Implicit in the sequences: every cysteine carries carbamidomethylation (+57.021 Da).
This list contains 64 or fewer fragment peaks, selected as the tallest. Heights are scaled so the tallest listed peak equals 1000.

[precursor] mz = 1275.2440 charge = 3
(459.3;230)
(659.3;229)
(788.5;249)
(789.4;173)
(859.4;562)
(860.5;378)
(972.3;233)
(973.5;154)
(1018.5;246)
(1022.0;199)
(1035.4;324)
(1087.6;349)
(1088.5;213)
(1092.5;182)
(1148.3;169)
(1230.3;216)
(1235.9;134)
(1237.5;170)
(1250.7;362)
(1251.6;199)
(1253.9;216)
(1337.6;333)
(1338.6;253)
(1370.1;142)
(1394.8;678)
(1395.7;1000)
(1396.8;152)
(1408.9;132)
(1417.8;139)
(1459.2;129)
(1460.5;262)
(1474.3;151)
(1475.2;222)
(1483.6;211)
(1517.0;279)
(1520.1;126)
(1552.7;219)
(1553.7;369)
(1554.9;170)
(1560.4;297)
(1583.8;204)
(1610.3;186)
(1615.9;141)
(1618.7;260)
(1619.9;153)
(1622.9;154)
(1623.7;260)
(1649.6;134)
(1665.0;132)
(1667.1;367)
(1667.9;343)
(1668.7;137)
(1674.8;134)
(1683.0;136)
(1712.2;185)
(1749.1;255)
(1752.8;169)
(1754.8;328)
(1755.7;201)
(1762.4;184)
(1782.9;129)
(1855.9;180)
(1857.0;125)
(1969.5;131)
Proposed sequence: VEVYSQSNKPGSQAFCWTSDGTGSYDIAEAEGVQR (99%)
PTMs: only the fixed ones; Calculated mass: 3822.7068 Da; Intensity explained: 56%; Protein: Heat shock protein 75 kDa, mitochondrial (CGI_10024309, K1QDN1); Taxon: Magallana gigas; Precursor neutral mass: 3822.710 Da; Order taken from the database: V1-V3, Q6-N8, K9-F15, S19-D20, G21-T22, V33-R35
Peak annotations: 459.3: y4; 659.3: y6; 788.5: y7; 859.4: y8; 972.3: y9; 1087.6: y10; 1250.7: y11; 1337.6: y12; 1394.8: y13; 1552.7: y15; 1754.8: y17; 1855.9: y18; 1459.2: y27²⁺; 1623.7: y30²⁺; 1667.1: y31²⁺; 1749.1: y32²⁺; 1622.9: b15; 1782.9: b16; 1483.6: b27²⁺; 1618.7: b30²⁺; 1712.2: b32²⁺; 1092.5: y20-H2O²⁺; 1018.5: b9-NH3; 1417.8: b26-H2O²⁺; 1474.3: b27-H2O²⁺; 1035.4: b9 or b18²⁺; 860.5: y8 iso1; 973.5: y9 iso1; 1088.5: y10 iso1; 1251.6: y11 iso1; 1338.6: y12 iso1; 1755.7: y17 iso1; 1857.0: y18 iso1

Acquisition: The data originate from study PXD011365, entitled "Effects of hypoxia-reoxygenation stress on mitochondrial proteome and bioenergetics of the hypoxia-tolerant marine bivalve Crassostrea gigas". Organism of origin: Magallana gigas. Experimental condition: material: gill mitochondria; extract: phosphoprotein-enriched mitochondrial proteins. The enzyme used for digestion was trypsin. Fragment m/z values are accurate only to about 0.5.